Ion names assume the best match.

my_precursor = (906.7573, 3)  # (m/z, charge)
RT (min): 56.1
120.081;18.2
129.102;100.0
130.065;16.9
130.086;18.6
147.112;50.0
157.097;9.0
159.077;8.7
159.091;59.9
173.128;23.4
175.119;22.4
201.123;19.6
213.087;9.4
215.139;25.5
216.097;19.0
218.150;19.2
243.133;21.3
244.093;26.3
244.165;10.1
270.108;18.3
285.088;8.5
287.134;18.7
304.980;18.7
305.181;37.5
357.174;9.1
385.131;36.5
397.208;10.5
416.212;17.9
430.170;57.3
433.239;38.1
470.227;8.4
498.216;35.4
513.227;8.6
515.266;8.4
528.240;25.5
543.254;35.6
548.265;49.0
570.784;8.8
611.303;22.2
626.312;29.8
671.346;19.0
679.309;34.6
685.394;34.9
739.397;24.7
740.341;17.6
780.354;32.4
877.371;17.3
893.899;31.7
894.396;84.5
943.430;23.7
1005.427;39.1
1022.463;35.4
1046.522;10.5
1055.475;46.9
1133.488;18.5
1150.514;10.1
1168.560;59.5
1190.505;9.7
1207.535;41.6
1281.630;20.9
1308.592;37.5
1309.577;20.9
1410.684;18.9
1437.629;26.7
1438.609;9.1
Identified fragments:
129.102  y1-H2O
130.086  y1-NH3
147.112  y1
159.077  internal TG
159.091  imm(W)
201.123  y2-NH3
215.139  internal IE-CO
216.097  internal NT
218.150  y2
243.133  internal IE
244.093  internal DQ
270.108  internal PGD
287.134  internal TGQ
305.181  y3
357.174  internal DQL
385.131  internal PGDD
416.212  y4-NH3
430.170  b3
433.239  y4
498.216  internal PGDDI
528.240  b9++
543.254  b4
548.265  y5
611.303  internal PGDDII
671.346  b5
679.309  y6
780.354  y7
877.371  y8-NH3
894.396  y8
1005.427  y9-NH3
1022.463  y9
1055.475  b9
1133.488  y10-NH3
1150.514  y10
1168.560  b10
1190.505  y11-NH3
1207.535  y11
1308.592  y12
1410.684  b12
1437.629  y13
Match: WDQLKPGDDIIETGQQNTMDQSAK (99%)
Modifications: none
Chemical formula: C114H180N32O43S
Precursor mass error: -3.8 ppm
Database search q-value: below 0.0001
Species: Mus musculus
Observed mass: 2717.250 Da

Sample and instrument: The analysed material came from Mus musculus. Sample conditions: material: male germ cells; time: round spermatids; fraction: fraction 1. Digestion enzyme: trypsin. Setup: Q Exactive HF, HCD.